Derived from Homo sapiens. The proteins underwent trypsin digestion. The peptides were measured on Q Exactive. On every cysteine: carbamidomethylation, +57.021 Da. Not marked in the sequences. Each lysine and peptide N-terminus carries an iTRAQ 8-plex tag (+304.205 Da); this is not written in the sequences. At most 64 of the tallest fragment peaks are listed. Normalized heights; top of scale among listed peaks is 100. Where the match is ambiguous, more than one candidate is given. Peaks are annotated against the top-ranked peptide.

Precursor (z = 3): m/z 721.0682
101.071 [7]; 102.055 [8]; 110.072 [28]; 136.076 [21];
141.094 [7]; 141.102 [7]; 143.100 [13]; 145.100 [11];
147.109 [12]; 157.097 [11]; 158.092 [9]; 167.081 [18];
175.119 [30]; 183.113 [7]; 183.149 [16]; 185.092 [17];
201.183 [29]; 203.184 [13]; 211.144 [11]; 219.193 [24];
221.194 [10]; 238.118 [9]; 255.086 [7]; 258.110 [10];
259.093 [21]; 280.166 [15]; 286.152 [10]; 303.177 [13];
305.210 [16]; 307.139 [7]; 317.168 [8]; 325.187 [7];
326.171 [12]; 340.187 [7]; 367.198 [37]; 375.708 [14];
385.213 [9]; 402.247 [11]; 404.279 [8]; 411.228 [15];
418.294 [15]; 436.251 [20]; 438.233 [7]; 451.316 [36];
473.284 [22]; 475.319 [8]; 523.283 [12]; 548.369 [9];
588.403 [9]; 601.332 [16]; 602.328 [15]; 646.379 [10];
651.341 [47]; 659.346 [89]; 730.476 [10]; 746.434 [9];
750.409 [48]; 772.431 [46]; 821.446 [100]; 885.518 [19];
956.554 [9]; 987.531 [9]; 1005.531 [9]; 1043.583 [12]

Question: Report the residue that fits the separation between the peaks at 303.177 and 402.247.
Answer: The residue matching the gap of 99.070 is valine (V), residue mass 99.068.

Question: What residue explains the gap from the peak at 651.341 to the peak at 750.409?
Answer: The separation is 99.068, consistent with valine (V) at residue mass 99.068.

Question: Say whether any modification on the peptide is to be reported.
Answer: No modification to report.

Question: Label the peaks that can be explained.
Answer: 175.119 is y1; 303.177 is y3; 402.247 is y4; 473.284 is y5; 602.328 is y6; 659.346 is y7; 772.431 is y8; 885.518 is y9; 956.554 is y10; 1043.583 is y11; 436.251 is b1; 523.283 is b2; 651.341 is b3; 750.409 is b4; 821.446 is b5; 1005.531 is b7; 158.092 is y1-NH3; 286.152 is y3-NH3; 385.213 is y4-NH3; 987.531 is b7-H2O; 157.097 is int. VG; 167.081 is int. PS-H2O; 185.092 is int. PS; 258.110 is int. GEA; 101.071 is imm(Q); 102.055 is imm(E); 305.210 is tag ion

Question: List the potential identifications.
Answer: {"MSQVAPSLSALIGEAVGAR": "firm, 99%"}

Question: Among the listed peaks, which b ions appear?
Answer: b1, b2, b3, b4, b5 and b7.

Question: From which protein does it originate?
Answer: Nucleolar protein 56 (NOP56, O00567), residues 289 to 307.